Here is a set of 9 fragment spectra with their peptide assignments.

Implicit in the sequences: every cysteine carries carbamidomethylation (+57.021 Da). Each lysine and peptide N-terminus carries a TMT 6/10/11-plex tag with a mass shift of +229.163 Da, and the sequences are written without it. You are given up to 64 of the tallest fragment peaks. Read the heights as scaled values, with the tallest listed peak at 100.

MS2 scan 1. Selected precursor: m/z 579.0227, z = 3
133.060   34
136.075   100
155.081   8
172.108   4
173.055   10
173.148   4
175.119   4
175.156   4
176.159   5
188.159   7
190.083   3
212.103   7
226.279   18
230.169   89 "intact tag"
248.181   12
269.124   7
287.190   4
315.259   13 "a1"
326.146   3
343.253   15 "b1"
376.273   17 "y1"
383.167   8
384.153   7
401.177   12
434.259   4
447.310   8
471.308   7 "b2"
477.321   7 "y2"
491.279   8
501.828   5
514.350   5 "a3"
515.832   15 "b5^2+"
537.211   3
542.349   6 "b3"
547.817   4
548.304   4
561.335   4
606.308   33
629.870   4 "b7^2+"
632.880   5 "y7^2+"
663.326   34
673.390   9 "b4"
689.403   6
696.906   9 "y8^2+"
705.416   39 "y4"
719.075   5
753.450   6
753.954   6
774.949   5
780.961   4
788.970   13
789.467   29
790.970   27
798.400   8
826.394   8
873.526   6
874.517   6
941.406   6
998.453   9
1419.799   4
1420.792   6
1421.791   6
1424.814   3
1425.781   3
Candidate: IQAMKPMTK
Probability correct: 0.99
Modified residues: only the fixed ones | Mass error: -2.4 ppm | Explained intensity: 31% | Taxon: Homo sapiens | Neutral mass: 1734.046 Da

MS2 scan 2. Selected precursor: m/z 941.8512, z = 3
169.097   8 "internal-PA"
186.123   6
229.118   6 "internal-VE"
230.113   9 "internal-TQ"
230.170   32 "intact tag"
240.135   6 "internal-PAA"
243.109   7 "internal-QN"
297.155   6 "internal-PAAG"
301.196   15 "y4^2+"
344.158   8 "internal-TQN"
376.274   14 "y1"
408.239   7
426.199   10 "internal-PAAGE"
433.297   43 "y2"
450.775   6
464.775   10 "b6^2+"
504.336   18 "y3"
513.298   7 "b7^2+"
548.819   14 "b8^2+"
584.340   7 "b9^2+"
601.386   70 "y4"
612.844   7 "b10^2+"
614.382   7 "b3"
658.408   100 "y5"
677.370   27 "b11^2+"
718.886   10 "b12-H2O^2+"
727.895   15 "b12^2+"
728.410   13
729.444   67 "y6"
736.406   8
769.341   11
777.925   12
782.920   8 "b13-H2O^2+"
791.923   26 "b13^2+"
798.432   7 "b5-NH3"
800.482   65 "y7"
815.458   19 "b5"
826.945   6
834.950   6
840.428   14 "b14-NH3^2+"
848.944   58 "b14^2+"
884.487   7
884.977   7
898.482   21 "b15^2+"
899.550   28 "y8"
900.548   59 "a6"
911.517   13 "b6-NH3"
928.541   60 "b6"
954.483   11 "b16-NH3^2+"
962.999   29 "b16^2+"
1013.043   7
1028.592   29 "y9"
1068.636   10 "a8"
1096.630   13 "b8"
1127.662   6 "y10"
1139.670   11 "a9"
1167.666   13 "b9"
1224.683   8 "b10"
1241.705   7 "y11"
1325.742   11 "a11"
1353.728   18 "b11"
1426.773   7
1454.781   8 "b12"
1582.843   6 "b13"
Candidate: RVENSIPAAGETQNVEVAAGPAGK
Probability correct: 0.99
Modified residues: only the fixed ones | Mass error: +0.9 ppm | Explained intensity: 91% | Taxon: Homo sapiens | Neutral mass: 2822.532 Da

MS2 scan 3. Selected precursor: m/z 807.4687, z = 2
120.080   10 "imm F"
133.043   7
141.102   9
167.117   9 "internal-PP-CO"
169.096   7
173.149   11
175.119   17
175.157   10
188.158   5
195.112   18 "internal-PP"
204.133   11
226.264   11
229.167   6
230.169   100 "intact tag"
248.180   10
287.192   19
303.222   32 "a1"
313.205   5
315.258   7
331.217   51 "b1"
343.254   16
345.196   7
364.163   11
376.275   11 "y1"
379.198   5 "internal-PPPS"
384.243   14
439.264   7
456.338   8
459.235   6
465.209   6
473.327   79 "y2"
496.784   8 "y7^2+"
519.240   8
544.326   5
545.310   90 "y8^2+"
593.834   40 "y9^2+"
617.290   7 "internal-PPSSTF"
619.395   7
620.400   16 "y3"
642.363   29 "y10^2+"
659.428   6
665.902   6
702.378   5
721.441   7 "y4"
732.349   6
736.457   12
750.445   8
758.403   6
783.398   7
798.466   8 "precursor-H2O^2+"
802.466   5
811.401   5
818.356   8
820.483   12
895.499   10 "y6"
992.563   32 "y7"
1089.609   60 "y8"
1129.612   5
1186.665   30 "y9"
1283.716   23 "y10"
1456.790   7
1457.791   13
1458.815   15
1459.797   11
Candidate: TPPPPSSTFPK
Probability correct: 0.99
Modified residues: only the fixed ones | Mass error: -0.1 ppm | Explained intensity: 65% | Taxon: Homo sapiens | Neutral mass: 1612.923 Da

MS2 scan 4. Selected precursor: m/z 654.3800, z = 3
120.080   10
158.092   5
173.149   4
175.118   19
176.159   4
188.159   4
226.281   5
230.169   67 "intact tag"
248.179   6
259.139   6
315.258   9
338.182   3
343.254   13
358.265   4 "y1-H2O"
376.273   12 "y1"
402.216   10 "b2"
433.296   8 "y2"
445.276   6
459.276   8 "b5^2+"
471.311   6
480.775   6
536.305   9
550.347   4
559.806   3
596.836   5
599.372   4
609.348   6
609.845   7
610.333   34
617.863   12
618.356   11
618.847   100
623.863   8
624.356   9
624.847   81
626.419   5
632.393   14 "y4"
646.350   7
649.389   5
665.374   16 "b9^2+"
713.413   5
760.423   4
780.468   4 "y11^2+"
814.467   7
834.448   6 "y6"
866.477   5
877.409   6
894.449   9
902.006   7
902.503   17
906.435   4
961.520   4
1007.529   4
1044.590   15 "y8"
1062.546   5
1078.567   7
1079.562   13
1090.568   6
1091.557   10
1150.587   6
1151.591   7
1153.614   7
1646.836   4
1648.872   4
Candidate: GDASKPLSDAQGK
Probability correct: 0.90
Modified residues: only the fixed ones | Mass error: -0.8 ppm | Explained intensity: 23% | Taxon: Homo sapiens | Neutral mass: 1960.118 Da

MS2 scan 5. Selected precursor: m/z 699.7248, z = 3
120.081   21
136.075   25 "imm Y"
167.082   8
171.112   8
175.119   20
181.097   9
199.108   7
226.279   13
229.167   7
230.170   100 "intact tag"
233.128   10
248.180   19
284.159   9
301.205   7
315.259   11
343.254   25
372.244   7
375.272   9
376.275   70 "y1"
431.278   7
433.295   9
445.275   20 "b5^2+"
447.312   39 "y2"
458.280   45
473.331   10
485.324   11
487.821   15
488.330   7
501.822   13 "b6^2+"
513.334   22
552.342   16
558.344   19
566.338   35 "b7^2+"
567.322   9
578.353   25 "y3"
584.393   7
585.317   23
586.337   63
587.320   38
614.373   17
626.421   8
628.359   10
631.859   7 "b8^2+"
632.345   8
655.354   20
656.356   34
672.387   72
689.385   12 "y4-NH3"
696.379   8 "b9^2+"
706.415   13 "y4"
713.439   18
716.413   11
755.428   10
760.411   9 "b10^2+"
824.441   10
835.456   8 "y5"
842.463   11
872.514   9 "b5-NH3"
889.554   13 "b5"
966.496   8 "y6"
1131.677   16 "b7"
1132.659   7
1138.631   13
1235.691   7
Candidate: RLLYNLEMEQMAK
Probability correct: 0.98
Modified residues: only the fixed ones | Mass error: -0.1 ppm | Explained intensity: 37% | Neutral mass: 2096.153 Da

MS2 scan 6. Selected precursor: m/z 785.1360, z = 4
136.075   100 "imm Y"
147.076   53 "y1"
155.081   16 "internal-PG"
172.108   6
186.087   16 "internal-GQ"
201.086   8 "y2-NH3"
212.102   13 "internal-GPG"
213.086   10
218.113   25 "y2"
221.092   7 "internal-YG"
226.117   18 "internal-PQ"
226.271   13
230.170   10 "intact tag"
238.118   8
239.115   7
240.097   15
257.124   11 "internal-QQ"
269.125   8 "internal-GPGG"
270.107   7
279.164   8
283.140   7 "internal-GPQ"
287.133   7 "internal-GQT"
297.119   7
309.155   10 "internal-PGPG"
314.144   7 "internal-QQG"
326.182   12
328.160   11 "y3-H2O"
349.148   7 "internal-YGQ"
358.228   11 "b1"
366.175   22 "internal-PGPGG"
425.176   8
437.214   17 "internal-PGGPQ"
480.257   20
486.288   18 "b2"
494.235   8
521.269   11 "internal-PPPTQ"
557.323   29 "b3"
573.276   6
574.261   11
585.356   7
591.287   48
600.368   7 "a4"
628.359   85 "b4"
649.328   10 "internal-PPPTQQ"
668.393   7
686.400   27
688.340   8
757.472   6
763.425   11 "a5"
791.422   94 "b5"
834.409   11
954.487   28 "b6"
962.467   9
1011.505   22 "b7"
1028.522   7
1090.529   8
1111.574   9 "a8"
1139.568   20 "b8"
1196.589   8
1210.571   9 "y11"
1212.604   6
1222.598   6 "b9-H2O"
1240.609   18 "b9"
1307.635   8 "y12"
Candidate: QQAAYYGQTPGPGGPQPPPTQQGQQQAQ
Probability correct: 0.90
Modified residues: only the fixed ones | Mass error: -0.5 ppm | Explained intensity: 72% | Taxon: Homo sapiens | Neutral mass: 3136.515 Da

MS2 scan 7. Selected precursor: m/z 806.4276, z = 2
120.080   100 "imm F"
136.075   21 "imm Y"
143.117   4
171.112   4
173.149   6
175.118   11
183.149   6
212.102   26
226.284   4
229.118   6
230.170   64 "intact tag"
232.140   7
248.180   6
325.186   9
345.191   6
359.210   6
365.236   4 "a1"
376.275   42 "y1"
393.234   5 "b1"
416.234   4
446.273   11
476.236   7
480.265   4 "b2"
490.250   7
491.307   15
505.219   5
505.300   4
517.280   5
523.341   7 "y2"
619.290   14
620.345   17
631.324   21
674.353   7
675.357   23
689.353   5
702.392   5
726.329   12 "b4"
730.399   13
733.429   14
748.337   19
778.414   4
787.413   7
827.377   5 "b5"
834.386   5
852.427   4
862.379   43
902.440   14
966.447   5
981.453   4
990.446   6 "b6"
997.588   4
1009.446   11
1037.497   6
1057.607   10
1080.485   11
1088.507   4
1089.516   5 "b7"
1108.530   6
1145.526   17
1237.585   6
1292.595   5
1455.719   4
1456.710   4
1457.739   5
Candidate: YSMDTYVFK
Probability correct: 0.99
Modified residues: only the fixed ones | Mass error: -0.8 ppm | Explained intensity: 37% | Taxon: Homo sapiens | Neutral mass: 1610.841 Da

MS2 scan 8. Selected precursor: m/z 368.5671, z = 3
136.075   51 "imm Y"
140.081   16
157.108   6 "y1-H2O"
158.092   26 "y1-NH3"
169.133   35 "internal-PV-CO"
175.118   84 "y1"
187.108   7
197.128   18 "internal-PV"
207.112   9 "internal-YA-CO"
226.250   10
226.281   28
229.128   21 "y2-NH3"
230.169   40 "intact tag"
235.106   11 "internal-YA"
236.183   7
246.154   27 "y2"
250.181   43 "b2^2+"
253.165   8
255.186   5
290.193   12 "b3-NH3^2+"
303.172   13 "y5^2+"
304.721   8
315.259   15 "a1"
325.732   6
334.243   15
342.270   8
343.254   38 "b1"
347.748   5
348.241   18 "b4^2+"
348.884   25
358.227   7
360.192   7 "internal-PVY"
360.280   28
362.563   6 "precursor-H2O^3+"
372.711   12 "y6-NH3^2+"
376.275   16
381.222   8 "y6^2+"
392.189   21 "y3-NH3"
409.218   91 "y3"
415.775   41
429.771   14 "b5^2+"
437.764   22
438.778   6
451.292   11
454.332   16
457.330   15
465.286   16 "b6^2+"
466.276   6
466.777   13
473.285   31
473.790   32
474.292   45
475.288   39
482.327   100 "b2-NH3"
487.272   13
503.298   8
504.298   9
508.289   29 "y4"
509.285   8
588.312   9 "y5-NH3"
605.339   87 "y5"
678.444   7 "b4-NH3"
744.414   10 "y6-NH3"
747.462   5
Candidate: LRPVYAR
Probability correct: 0.99
Modified residues: only the fixed ones | Mass error: -1.7 ppm | Explained intensity: 63% | Taxon: Homo sapiens | Neutral mass: 1102.679 Da

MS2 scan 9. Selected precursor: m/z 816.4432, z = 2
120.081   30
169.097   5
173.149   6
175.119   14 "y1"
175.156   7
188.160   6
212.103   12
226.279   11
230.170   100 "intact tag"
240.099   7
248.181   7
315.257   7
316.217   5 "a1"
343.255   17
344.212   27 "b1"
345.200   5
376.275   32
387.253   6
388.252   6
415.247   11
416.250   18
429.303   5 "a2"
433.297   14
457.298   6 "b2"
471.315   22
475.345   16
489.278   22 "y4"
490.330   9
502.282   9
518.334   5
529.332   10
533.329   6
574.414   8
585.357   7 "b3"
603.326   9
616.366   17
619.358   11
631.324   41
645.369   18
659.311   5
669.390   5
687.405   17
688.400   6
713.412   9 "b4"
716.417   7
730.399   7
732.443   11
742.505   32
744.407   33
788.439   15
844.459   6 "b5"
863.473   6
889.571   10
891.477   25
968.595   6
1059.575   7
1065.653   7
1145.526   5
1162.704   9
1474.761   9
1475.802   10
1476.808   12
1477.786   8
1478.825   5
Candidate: NIQQMLADSINR
Probability correct: 0.90
Modified residues: only the fixed ones | Mass error: +3.3 ppm | Explained intensity: 24% | Taxon: Homo sapiens | Neutral mass: 1630.872 Da

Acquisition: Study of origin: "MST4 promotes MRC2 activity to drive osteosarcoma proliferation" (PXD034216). The sample was prepared from Homo sapiens. Conditions of this sample: strain: SaOS-2; material: osteosarcoma cells; tmt mix: MST4 overexpression and empty vector control, three replicates each. Proteins were proteolysed with trypsin. Run on Orbitrap Fusion, fragmented with HCD.